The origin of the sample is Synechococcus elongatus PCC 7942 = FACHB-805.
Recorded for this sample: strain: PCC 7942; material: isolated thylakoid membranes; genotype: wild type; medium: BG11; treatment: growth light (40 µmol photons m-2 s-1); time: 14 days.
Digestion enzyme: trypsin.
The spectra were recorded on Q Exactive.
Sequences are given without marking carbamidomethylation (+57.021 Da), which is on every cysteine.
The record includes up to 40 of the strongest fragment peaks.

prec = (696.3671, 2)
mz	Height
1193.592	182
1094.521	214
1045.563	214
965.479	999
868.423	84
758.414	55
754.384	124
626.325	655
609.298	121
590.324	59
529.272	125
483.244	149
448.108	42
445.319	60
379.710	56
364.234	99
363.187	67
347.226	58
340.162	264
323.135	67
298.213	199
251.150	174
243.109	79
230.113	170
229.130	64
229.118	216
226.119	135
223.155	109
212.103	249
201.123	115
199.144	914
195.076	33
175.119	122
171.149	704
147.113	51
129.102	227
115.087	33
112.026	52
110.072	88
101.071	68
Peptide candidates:
1) VVVEPNQPPQER, probability 0.99
Mods: none; Mass error: -0.6 ppm; Bonds covered: 8 of 11; Residues whose order the peaks leave open: P9-E11
Peak labels: imm. Q (101.071) | a2 (171.149) | y1 (175.119) | b2 (199.144) | VE-CO internal (201.123) | PN internal (212.103) | QP internal (226.119) | VE internal (229.118) | NQ internal (243.109) | b3 (298.213) | PNQ internal (340.162) | y8^2 (483.244) | y4 (529.272) | y5-NH3 (609.298) | y5 (626.325) | y6 (754.384) | y7 (868.423) | y8 (965.479) | y9 (1094.521) | y10 (1193.592)